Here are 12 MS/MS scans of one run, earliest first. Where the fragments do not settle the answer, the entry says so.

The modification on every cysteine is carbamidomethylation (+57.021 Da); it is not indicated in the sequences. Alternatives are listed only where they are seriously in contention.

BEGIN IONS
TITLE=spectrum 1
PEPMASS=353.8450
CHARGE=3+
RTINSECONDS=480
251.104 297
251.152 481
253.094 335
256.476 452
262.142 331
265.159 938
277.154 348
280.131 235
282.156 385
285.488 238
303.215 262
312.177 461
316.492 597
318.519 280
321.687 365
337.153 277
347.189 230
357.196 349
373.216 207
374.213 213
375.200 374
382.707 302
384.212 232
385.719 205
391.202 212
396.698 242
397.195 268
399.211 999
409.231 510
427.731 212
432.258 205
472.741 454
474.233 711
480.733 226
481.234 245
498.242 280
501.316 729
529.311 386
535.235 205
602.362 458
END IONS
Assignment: VKPEACEAR
Match confidence: strong
Alternative assignments: none in contention
Molecular formula: C43H74N14O15S; Calculated monoisotopic mass: 1058.5179 Da; Precursor mass error: -4.4 ppm; Matched intensity: 7%; Bond coverage: 3 of 8
Marked peaks: y_3 375.20, y_4 535.24, y_8^2+ 480.73, y_8^2+ isotope 481.23

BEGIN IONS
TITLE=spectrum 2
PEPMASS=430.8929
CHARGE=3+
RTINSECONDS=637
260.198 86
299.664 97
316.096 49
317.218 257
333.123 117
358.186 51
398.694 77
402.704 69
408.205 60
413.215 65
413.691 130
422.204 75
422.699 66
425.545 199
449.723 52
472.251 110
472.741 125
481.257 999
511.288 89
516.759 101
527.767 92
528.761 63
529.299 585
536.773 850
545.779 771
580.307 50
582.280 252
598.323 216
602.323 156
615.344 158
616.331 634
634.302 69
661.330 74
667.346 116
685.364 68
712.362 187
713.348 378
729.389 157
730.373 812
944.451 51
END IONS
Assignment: SLEPCRKCLK
Match confidence: strong
Alternative assignments: none in contention
Molecular formula: C53H95N17O16S2; Calculated monoisotopic mass: 1289.6584 Da; Precursor mass error: -1.2 ppm; Matched intensity: 35%; Bond coverage: 4 of 9; Protein match: Chaperone protein DnaK (dnaK, A0AAE6KSK2)
Marked peaks: y_2 260.20, y_7^2+ 481.26, y_8^2+ 545.78, y_9^2+ 602.32, y_7-NH3^2+ 472.74, y_8-H2O^2+ 536.77
Apparently also in the isolation window: MNSPNGLK, 2+, precursor 430.72. Ions: y_3 317.22, b_3 333.12, y_6 615.34, y_7 729.39

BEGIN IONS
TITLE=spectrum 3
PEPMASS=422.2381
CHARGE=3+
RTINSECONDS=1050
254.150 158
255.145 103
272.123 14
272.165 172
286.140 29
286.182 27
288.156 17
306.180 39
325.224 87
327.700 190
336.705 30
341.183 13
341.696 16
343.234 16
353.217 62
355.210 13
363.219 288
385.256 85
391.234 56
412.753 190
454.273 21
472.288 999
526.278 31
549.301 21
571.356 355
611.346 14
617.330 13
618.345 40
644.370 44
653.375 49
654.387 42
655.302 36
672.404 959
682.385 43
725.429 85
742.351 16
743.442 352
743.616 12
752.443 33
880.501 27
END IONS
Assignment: GLDVGAVAQVHAK
Match confidence: strong
Alternative assignments: none in contention
Molecular formula: C55H93N17O17; Calculated monoisotopic mass: 1263.6935 Da; Precursor mass error: -0.8 ppm; Matched intensity: 4%; Bond coverage: 6 of 12
Marked peaks: y_3 355.21, y_4 454.27, y_6 653.38, y_7 752.44, y_9 880.50, b_3 286.14
Apparently also in the isolation window: VATVSLPR, 2+, precursor 421.76. Ions: y_3 385.26, y_4 472.29, y_5 571.36, y_6 672.40, y_7 743.44

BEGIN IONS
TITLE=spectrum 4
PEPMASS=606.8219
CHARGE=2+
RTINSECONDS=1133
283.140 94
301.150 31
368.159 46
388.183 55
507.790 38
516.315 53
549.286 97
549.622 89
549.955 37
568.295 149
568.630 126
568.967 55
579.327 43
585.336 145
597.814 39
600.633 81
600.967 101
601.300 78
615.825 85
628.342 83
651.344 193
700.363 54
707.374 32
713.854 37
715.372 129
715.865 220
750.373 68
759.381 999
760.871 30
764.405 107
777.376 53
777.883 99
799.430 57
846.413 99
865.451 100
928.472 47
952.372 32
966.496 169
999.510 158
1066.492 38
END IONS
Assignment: VFTTGQTFVGR
Match confidence: strong
Alternative assignments: none in contention
Molecular formula: C55H85N15O16; Calculated monoisotopic mass: 1211.6299 Da; Precursor mass error: -0.5 ppm; Matched intensity: 12%; Bond coverage: 5 of 10; Protein match: histidine kinase (MXAN_3879, Q1D5L4)
Marked peaks: y_5 579.33, y_6 707.37, y_7 764.41, y_8 865.45, y_9 966.50, precursor-H2O^2+ 597.81
Apparently also in the isolation window: FGYMSPEQVR, 2+, precursor 607.29. Ions: b_3 368.16, y_5 628.34, y_6 715.37, y_7 846.41, y_9 1066.49

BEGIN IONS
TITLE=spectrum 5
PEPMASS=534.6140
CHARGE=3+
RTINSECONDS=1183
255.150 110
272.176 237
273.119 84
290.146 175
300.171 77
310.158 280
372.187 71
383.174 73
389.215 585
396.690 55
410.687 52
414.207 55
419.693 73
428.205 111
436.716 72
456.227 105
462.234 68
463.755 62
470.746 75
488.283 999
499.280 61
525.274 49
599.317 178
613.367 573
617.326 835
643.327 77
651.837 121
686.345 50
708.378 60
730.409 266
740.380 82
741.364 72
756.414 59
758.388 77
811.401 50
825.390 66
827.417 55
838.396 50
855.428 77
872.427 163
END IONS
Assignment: WLKENSNLEVVDR
Match confidence: very strong
Alternative assignments: none in contention
Molecular formula: C70H112N20O23; Calculated monoisotopic mass: 1600.8209 Da; Precursor mass error: -0.5 ppm; Matched intensity: 67%; Bond coverage: 8 of 12; Protein match: Uncharacterized protein (BHS09_29400, A0A4Y6CM74)
Marked peaks: y_2 290.15, y_3 389.22, y_4 488.28, y_5 617.33, y_6 730.41, y_11^2+ 651.84, y_12^2+ 708.38, b_2 300.17, b_6 758.39, b_7 872.43, b_7^2+ 436.72, y_2-NH3 273.12, y_3-NH3 372.19, y_5-H2O 599.32, y_11-NH3^2+ 643.33, b_6-H2O 740.38, b_6-NH3 741.36, b_7-NH3^2+ 428.21, a_2 272.18

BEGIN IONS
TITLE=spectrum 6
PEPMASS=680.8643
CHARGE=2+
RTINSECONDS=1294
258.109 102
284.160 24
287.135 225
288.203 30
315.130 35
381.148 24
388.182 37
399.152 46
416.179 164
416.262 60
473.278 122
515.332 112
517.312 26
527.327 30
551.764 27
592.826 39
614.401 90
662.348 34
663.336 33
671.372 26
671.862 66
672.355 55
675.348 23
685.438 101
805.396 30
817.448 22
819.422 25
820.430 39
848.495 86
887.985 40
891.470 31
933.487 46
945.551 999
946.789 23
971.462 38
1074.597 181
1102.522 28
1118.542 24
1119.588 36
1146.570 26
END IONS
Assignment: TGQEPYAVVQLR
Match confidence: very strong
Alternative assignments: none in contention
Molecular formula: C60H97N17O19; Calculated monoisotopic mass: 1359.7147 Da; Precursor mass error: -0.5 ppm; Matched intensity: 80%; Bond coverage: 8 of 11; Protein match: Methylenetetrahydrofolate--tRNA-(uracil-5-)-methyltransferase TrmFO (trmFO, Q9S449)
Marked peaks: y_2 288.20, y_3 416.26, y_4 515.33, y_5 614.40, y_6 685.44, y_7 848.50, y_8 945.55, y_8^2+ 473.28, y_9 1074.60, b_3 287.14, b_4 416.18, y_10-H2O^2+ 592.83, b_4-NH3 399.15, a_4 388.18, precursor-H2O^2+ 671.86, precursor-NH3^2+ 672.36, internal-QE 258.11, internal-GQE 315.13

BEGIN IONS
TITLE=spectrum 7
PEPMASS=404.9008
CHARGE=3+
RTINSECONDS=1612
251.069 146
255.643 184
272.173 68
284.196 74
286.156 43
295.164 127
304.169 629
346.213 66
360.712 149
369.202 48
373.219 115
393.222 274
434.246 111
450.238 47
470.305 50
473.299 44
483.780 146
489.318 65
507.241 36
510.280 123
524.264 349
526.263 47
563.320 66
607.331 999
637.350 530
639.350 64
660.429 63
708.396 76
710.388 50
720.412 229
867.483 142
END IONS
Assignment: FVVFLPHTPR
Match confidence: very strong
Alternative assignments: none in contention
Molecular formula: C60H89N15O12; Calculated monoisotopic mass: 1211.6815 Da; Precursor mass error: -0.8 ppm; Matched intensity: 60%; Bond coverage: 7 of 9
Marked peaks: y_2 272.17, y_3 373.22, y_4 510.28, y_4^2+ 255.64, y_5 607.33, y_5^2+ 304.17, y_6 720.41, y_6^2+ 360.71, y_7 867.48, y_7^2+ 434.25, y_8^2+ 483.78, b_3 346.21, y_5-H2O^2+ 295.16
Apparently also in the isolation window: GILMAFR, 2+, precursor 404.23. Ions: b_3 284.20, y_3 393.22, y_4 524.26, y_5 637.35

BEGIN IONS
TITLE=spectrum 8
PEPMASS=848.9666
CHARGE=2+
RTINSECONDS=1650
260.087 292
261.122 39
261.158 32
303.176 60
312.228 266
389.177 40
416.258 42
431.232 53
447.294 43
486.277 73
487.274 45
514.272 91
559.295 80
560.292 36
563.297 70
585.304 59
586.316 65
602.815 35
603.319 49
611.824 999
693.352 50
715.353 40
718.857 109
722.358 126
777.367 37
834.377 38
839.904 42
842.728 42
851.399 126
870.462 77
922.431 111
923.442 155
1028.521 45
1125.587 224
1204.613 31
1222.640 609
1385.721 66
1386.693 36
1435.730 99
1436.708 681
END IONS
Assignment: LVVYPPGTPELDAVAR
Match confidence: strong
Alternative assignments: none in contention
Molecular formula: C78H125N19O23; Calculated monoisotopic mass: 1695.9196 Da; Precursor mass error: -0.5 ppm; Matched intensity: 50%; Bond coverage: 6 of 15; Protein match: Non-ribosomal peptide synthetase/polyketide synthase (MXAN_3779, Q1D5W2)
Marked peaks: y_4 416.26, y_8 870.46, y_10 1028.52, y_11 1125.59, y_11^2+ 563.30, y_12 1222.64, y_12^2+ 611.82, y_13 1385.72, y_13^2+ 693.35, b_3 312.23, y_12-H2O 1204.61, y_12-H2O^2+ 602.82, y_12-NH3^2+ 603.32, internal-YP 261.12

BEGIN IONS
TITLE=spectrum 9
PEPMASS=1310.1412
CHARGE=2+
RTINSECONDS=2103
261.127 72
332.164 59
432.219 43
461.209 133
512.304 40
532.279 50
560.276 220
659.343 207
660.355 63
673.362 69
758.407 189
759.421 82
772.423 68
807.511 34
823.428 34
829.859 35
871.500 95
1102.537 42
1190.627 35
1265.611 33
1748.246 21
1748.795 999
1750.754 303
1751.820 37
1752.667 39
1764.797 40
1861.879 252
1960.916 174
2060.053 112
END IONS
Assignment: M(+15.99)LAEVVVLPQEEYENWIQEQR
Match confidence: very strong
Alternative assignments: none in contention
Molecular formula: C116H179N29O38S; Calculated monoisotopic mass: 2618.2687 Da; Precursor mass error: -0.3 ppm; Matched intensity: 74%; Bond coverage: 11 of 20
Marked peaks: y_3 432.22, y_5 673.36, y_8 1102.54, y_9 1265.61, y_13 1748.80, y_14 1861.88, y_15 1960.92, b_2 261.13, b_3 332.16, b_4 461.21, b_5 560.28, b_6 659.34, b_7 758.41, b_8 871.50, a_5 532.28

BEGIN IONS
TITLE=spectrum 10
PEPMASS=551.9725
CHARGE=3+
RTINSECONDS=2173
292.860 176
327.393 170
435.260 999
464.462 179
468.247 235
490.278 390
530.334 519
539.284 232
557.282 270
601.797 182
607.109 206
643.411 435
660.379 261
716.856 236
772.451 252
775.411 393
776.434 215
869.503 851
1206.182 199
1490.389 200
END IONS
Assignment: SLGLDAVEPELAALAGK
Match confidence: strong
Alternative assignments: none in contention
Molecular formula: C73H124N18O25; Calculated monoisotopic mass: 1652.8985 Da; Precursor mass error: -1.7 ppm; Matched intensity: 63%; Bond coverage: 5 of 16; Protein match: non-specific serine/threonine protein kinase (pkn1, Q1D3L4)
Marked peaks: y_6 530.33, y_7 643.41, y_8 772.45, y_9 869.50, y_9^2+ 435.26, b_6 557.28, y_16-NH3^2+ 775.41, b_5-H2O 468.25, b_6-H2O 539.28

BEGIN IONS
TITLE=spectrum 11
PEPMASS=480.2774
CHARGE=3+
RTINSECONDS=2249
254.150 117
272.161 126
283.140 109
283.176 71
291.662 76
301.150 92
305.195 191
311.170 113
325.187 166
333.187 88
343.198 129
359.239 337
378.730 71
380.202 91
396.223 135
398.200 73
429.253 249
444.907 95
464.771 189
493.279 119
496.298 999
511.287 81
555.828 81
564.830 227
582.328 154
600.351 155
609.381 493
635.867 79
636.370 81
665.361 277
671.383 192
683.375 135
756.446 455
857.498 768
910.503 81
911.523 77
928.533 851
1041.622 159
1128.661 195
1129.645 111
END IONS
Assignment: GISGVPAEGQVRIR
Match confidence: weak
Alternative assignments: none in contention
Marked peaks: y_7 857.50, y_7^2+ 429.25, y_8 928.53, y_8^2+ 464.77, b_6 511.29, b_7 582.33, b_5-H2O 396.22, b_6-H2O 493.28, internal-GVP 254.15, internal-GVPA 325.19

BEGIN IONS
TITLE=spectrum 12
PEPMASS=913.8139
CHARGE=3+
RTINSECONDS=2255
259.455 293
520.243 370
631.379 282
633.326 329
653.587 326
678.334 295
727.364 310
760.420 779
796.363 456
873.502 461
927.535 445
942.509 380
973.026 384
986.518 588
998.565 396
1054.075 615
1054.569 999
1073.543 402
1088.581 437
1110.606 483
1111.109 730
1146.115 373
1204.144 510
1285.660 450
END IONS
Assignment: AVYDAIYAATREEVVSQLEAGGSVLK
Match confidence: strong
Alternative assignments: none in contention
Molecular formula: C121H195N31O41; Calculated monoisotopic mass: 2738.4127 Da; Precursor mass error: +2.6 ppm; Matched intensity: 56%; Bond coverage: 8 of 25; Protein match: SNF2/helicase domain protein (MXAN_2258, Q1DA44)
Marked peaks: y_7 631.38, y_8 760.42, y_9 873.50, y_11 1088.58, y_20^2+ 1054.08, y_21^2+ 1110.61, y_22^2+ 1146.12, b_5 520.24, b_6 633.33, b_13^2+ 727.36, y_20^2+ isotope 1054.57, y_21^2+ isotope 1111.11

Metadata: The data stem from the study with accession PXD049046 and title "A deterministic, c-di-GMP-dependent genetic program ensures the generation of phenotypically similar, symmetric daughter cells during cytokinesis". organism=Myxococcus xanthus. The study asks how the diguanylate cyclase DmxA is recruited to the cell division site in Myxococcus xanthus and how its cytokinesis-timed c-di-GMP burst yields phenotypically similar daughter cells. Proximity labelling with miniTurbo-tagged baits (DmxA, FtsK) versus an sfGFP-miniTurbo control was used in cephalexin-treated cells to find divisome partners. Recorded for this sample: material: cells; treatment: biotin 100 µM and cephalexin 35 µg/ml; time: 4 h; medium: 1% CTT liquid medium; extract: streptavidin enrichment of biotinylated proteins, on-bead tryptic digest. Digestion of the proteins employed trypsin. The measurements used Orbitrap Exploris 480 as the mass spectrometer and HCD for fragmentation.